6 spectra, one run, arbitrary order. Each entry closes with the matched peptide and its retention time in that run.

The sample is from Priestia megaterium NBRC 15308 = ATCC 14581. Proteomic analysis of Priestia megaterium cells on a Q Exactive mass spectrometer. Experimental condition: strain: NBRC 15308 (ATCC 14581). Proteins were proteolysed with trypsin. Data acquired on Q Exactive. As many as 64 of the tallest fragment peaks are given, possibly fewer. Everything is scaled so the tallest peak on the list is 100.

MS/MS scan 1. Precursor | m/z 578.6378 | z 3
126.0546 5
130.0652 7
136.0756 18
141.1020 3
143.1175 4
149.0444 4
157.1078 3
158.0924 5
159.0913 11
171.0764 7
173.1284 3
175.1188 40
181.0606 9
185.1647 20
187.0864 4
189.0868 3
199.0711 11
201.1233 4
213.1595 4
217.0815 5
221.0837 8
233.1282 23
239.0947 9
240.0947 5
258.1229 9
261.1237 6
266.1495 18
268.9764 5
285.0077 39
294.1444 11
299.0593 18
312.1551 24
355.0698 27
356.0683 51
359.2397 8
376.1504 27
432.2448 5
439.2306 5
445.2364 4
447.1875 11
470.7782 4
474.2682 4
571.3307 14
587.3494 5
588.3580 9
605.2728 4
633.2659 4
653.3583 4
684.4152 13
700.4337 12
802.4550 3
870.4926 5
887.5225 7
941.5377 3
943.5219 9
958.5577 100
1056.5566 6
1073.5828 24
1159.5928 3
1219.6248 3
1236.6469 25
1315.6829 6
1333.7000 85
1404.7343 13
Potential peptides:
1) ESLAPYDAWISGLRR, 0.99
Ions assigned: 136.0756 Y immonium; 157.1078 y1-H2O; 158.0924 y1-NH3; 159.0913 W immonium; 173.1284 int. SL-CO; 175.1188 y1; 189.0868 a2; 199.0711 b2-H2O; 201.1233 int. SL; 217.0815 b2; 233.1282 int. PY-CO; 258.1229 int. AW; 261.1237 int. PY; 312.1551 b3-H2O; 376.1504 int. PYD; 447.1875 int. APYD; 470.7782 y8-H2O²⁺; 571.3307 y5-NH3; 588.3580 y5; 633.2659 int. PYDAW; 684.4152 y6-NH3; 870.4926 y7-NH3; 887.5225 y7; 941.5377 y8-NH3; 958.5577 y8; 1056.5566 y9-NH3; 1073.5828 y9; 1219.6248 y10-NH3; 1236.6469 y10; 1315.6829 y11-H2O; 1333.7000 y11; 1404.7343 y12
Probable co-eluting peptide: LVNELLDLAR [z=2] - 213.1595 b2; 359.2397 y3; 474.2682 y4; 587.3494 y5; 700.4337 y6; 943.5219 y8
Recorded at 87.2 min

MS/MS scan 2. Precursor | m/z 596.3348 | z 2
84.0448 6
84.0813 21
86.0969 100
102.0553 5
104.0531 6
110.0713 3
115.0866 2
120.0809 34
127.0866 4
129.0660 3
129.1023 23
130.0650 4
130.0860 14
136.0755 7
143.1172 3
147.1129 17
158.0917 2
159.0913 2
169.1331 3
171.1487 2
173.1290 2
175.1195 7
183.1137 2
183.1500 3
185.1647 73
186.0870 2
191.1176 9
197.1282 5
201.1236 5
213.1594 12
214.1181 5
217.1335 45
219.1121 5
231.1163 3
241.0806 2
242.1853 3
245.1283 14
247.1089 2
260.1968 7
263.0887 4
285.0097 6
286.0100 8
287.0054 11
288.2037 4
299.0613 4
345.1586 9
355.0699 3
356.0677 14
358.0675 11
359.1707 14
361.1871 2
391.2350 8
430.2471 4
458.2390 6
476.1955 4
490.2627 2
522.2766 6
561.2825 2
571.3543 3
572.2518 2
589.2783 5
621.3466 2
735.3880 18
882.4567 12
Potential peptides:
1) LVPFNVMMLK, 0.99
Ions assigned: 84.0813 K-NH3 immonium; 86.0969 L/I immonium; 104.0531 M immonium; 120.0809 F immonium; 129.1023 y1-H2O; 130.0860 y1-NH3; 147.1129 y1; 169.1331 int. VP-CO; 185.1647 a2; 197.1282 int. VP; 213.1594 b2; 214.1181 int. NV; 217.1335 int. PF-CO; 231.1163 int. VM; 242.1853 y2-H2O; 245.1283 int. PF; 260.1968 y2; 263.0887 int. MM; 345.1586 int. NVM; 359.1707 int. PFN; 361.1871 int. FNV; 391.2350 y3; 458.2390 int. VPFN; 476.1955 int. NVMM; 490.2627 y8²⁺; 522.2766 y4; 589.2783 int. PFNVM; 621.3466 y5; 735.3880 y6; 882.4567 y7
Recorded at 96.0 min

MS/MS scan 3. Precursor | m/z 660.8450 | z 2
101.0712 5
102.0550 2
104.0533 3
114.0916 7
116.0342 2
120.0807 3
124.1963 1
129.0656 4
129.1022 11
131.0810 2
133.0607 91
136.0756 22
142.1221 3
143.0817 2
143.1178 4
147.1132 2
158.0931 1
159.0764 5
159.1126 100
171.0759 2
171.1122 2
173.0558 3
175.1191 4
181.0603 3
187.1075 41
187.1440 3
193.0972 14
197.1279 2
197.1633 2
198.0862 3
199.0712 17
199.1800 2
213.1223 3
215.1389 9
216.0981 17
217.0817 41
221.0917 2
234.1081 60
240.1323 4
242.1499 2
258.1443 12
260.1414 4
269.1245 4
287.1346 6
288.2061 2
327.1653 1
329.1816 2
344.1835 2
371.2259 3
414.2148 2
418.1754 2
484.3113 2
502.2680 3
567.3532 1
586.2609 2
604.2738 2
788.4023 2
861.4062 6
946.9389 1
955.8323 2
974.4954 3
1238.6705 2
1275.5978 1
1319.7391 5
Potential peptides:
1) SVASQMKELITN, 0.99
Ions assigned: 101.0712 Q immonium; 102.0550 E immonium; 104.0533 M immonium; 116.0342 y1-NH3; 131.0810 int. AS-CO; 133.0607 y1; 143.1178 int. VA-CO; 159.0764 int. AS; 159.1126 a2; 171.1122 int. VA; 187.1075 b2; 187.1440 int. IT-CO; 197.1279 int. IT-H2O; 215.1389 int. IT; 216.0981 y2-H2O; 217.0817 y2-NH3; 234.1081 y2; 240.1323 b3-H2O; 258.1443 b3; 260.1414 int. MK; 269.1245 int. ASQ-H2O; 287.1346 int. ASQ; 327.1653 b4-H2O; 329.1816 y3-H2O; 371.2259 int. KEL; 418.1754 int. ASQM; 484.3113 int. KELI; 502.2680 int. MKEL; 586.2609 b6-H2O; 604.2738 b6; 861.4062 b8; 974.4954 b9
Recorded at 65.1 min

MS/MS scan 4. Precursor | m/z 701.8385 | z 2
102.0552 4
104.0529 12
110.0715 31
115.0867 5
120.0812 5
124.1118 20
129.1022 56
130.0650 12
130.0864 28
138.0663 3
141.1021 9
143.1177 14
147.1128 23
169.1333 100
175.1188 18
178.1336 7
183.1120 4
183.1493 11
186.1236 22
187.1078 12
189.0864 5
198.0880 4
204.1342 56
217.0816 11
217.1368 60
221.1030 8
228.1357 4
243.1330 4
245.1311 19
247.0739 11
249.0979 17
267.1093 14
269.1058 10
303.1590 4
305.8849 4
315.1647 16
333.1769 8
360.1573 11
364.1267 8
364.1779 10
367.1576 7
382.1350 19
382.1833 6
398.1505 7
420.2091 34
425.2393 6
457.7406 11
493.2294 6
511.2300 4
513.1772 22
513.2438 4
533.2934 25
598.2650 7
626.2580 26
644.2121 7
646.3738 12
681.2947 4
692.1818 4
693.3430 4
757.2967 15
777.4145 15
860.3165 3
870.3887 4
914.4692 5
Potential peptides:
1) IMDEHMILSEGK, 0.99
Ions assigned: 102.0552 E immonium; 104.0529 M immonium; 110.0715 H immonium; 129.1022 y1-H2O; 130.0864 y1-NH3; 147.1128 y1; 186.1236 y2-H2O; 187.1078 y2-NH3; 189.0864 int. SE-CO; 204.1342 y2; 217.0816 int. SE; 217.1368 a2; 245.1311 b2; 247.0739 int. MD; 249.0979 int. EH-H2O; 267.1093 int. EH; 269.1058 int. HM; 315.1647 y3-H2O; 333.1769 y3; 360.1573 b3; 364.1267 int. DEH-H2O; 382.1350 int. DEH; 398.1505 int. EHM; 420.2091 y4; 457.7406 y8²⁺; 511.2300 int. EHMI; 513.1772 int. MDEH; 533.2934 y5; 598.2650 a5; 626.2580 b5; 646.3738 y6; 757.2967 b6; 777.4145 y7; 870.3887 b7; 914.4692 y8
Recorded at 44.4 min

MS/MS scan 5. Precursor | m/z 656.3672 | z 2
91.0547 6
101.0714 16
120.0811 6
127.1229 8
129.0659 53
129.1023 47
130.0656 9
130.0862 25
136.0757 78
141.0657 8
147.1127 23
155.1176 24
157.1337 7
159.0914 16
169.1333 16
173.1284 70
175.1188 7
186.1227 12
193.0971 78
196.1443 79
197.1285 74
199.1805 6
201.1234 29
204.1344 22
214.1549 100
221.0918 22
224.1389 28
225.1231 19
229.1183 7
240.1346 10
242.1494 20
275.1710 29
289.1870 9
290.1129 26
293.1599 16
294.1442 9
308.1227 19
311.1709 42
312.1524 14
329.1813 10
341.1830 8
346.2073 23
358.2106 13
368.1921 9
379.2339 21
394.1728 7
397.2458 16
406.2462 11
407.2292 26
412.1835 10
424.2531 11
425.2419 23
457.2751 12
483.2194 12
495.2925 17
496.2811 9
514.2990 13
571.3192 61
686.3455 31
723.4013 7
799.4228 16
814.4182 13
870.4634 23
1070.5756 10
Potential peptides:
1) QISIAIDGPAAAGK, 0.99
Ions assigned: 101.0714 a1; 129.1023 y1-H2O; 130.0862 y1-NH3; 147.1127 y1; 186.1227 y2-H2O; 204.1344 y2; 214.1549 a2; 224.1389 b2-H2O; 225.1231 b2-NH3; 240.1346 int. PAA; 242.1494 b2; 275.1710 y3; 311.1709 b3-H2O; 312.1524 b3-NH3; 329.1813 b3; 346.2073 y4; 368.1921 int. PAAAG; 424.2531 b4-H2O; 425.2419 b4-NH3; 495.2925 b5-H2O; 496.2811 b5-NH3; 514.2990 y6; 571.3192 y7; 686.3455 y8; 723.4013 b7-H2O; 799.4228 y9; 870.4634 y10; 1070.5756 y12
Recorded at 51.2 min

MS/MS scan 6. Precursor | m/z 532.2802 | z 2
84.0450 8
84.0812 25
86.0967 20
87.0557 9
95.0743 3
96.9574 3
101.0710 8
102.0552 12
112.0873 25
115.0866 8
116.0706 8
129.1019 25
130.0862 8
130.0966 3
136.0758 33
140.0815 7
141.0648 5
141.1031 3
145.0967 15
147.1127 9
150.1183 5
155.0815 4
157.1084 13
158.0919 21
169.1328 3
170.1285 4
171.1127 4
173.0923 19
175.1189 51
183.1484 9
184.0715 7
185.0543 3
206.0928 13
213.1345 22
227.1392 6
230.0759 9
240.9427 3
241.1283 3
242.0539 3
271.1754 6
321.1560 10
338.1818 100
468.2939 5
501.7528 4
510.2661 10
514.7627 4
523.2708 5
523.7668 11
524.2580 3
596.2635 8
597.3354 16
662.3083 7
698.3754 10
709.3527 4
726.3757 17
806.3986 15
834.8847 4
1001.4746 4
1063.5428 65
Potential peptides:
1) RTPIEEYR, 0.99
Ions assigned: 84.0450 E-H2O immonium; 86.0967 L/I immonium; 102.0552 E immonium; 112.0873 R-NH3 immonium; 136.0758 Y immonium; 157.1084 y1-H2O; 158.0919 y1-NH3; 175.1189 y1; 241.1283 b2-NH3; 321.1560 y2-NH3; 338.1818 y2; 468.2939 b4; 523.2708 precursor-H2O²⁺; 523.7668 precursor-NH3²⁺; 596.2635 y4; 597.3354 b5; 709.3527 y5; 726.3757 b6; 806.3986 y6
Recorded at 18.3 min